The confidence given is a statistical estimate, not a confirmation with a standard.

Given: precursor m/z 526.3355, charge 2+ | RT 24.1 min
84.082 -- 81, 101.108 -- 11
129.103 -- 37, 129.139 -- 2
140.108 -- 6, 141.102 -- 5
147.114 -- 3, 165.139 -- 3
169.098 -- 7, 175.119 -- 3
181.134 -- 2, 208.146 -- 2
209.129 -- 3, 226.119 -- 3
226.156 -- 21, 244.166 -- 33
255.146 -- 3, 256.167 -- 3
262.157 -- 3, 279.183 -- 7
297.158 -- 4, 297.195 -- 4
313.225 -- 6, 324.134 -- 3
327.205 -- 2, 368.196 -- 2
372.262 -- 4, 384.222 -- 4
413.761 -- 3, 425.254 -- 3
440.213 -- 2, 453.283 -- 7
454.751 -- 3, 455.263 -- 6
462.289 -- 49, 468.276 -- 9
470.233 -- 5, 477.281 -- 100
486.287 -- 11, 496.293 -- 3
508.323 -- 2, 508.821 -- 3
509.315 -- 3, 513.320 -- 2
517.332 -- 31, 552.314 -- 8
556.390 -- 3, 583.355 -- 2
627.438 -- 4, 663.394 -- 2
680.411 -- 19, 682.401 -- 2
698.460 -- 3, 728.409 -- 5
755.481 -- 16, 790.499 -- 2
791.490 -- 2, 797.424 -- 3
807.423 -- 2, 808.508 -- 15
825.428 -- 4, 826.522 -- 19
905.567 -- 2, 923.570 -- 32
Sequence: KPAGAAK(prop)KPK
Match probability: 0.90
Molecular formula: C48H86N14O12 | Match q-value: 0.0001
Annotated peaks: 84.08 [imm K-NH3]; 101.11 [a1]; 129.10 [y1-H2O]; 141.10 [int PA-CO]; 147.11 [y1]; 169.10 [int PA]; 208.15 [b2-H2O]; 209.13 [b2-NH3]; 226.12 [int PAG]; 226.16 [b2]; 244.17 [y2]; 256.17 [int AK(prop)]; 279.18 [b3-H2O]; 297.16 [int PAGA]; 297.20 [b3]; 313.23 [int K(prop)K]; 327.21 [int AAK(prop)]; 368.20 [int PAGAA]; 372.26 [y3]; 413.76 [y8++]; 425.25 [b5]; 453.28 [b9++]; 462.29 [y9++]; 496.29 [b6]; 517.33 [precursor-H2O++]; 552.31 [int PAGAAK(prop)]; 556.39 [y4]; 663.39 [b7-NH3]; 680.41 [b7]; 698.46 [y6]; 755.48 [y7]; 790.50 [b8-H2O]; 791.49 [b8-NH3]; 808.51 [b8]; 826.52 [y8]; 905.57 [b9]; 923.57 [y9]

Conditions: The sample was taken from Homo sapiens. Conditions of this sample: strain: U2OS; material: cells (histone gel bands from total extract). Digestion was done with trypsin. The spectra come from Q Exactive HF, and fragmentation was by HCD.